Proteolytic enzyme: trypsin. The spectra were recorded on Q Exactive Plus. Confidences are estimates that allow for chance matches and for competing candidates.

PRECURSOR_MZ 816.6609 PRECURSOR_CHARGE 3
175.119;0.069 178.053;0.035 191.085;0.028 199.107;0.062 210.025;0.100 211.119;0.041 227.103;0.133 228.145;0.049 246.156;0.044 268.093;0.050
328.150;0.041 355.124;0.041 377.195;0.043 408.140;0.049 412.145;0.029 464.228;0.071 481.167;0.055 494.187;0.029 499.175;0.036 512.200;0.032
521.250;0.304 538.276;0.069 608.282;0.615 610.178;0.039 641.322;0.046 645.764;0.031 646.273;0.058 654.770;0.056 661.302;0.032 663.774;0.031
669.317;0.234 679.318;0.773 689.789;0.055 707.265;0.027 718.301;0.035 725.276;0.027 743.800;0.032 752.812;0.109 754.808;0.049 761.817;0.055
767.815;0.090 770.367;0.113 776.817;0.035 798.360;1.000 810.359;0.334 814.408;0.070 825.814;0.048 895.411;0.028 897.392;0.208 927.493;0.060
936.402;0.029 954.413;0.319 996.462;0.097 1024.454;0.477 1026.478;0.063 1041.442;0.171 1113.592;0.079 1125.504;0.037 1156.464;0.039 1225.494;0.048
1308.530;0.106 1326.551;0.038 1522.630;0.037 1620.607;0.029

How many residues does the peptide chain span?
Its length is 22 residues.

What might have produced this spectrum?
- ARFYMEPETS(ph)DSGSMASGSMAR - 0.98

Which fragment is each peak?
y1: 175.119
int(EP-28): 199.107
b2-17: 211.119
int(EP): 227.103
b2: 228.145
y2: 246.156
int(PET): 328.150
y3: 377.195
y4: 464.228
y5: 521.250
b4: 538.276
y6: 608.282
int(PETS(ph)D): 610.178
a5: 641.322
y7-18: 661.302
y14-98^2: 663.774
b5: 669.317
y7: 679.318
a6: 770.367
y16-98^2: 776.817
b6: 798.360
y8: 810.359
y16^2: 825.814
b7: 895.411
y9: 897.392
y10-18: 936.402
y10: 954.413
a8: 996.462
b8: 1024.454
y11: 1041.442
b9: 1125.504
y12: 1156.464
y13-98: 1225.494
y14-98: 1326.551
b14-18: 1620.607

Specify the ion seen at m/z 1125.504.
Assignment for m/z 1125.504: b9, i.e. the first 9 residues (ARFYMEPET), charge 1+.